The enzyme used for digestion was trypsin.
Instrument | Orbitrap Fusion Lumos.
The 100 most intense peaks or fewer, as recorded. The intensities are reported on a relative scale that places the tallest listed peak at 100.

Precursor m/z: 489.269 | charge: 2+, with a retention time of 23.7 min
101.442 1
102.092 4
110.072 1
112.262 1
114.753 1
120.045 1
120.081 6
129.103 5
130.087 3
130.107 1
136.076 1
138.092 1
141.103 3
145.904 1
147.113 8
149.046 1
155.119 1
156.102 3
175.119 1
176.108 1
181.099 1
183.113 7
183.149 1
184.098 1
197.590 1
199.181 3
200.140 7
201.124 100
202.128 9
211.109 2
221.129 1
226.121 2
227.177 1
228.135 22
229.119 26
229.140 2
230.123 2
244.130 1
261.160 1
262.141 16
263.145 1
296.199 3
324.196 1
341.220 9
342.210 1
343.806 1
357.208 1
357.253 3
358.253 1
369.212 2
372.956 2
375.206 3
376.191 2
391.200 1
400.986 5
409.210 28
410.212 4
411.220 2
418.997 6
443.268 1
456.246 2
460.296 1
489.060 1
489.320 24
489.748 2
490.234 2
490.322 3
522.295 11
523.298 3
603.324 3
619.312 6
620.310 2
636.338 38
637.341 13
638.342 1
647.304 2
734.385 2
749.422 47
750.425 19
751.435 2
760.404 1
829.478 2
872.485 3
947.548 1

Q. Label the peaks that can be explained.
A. y1 = 147.113 | y2 = 262.141 | y3 = 409.210 | y4 = 522.295 | y5 = 636.338 | y6 = 749.422 | b2 = 229.119 | b4 = 456.246 | y1-H2O = 129.103 | y1-NH3 = 130.087 | y2-H2O = 244.130 | y3-H2O = 391.200 | y5-NH3 = 619.312 | b2-H2O = 211.109 | b3-H2O = 324.196 | a2 = 201.124 | internal-LI-CO = 199.181 | internal-IN-CO = 200.140 | internal-LI = 227.177 | internal-IN = 228.135 | internal-IF = 261.160 | internal-LIN = 341.220 | internal-NIF = 375.206 | internal-IFD = 376.191 | internal-NIFD = 490.234 | Imm-F = 120.081 | y1-H2O 13C = 130.107 | a2 13C = 202.128 | internal-IN 13C = 229.140 | b2 13C = 230.123 | y2 13C = 263.145 | y3 13C = 410.212 | y4 13C = 523.298 | y5-NH3 13C = 620.310 | y5 13C = 637.341 | y5 13C2 = 638.342 | y6 13C = 750.425 | y6 13C2 = 751.435

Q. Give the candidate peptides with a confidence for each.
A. DLINIFDK (99%)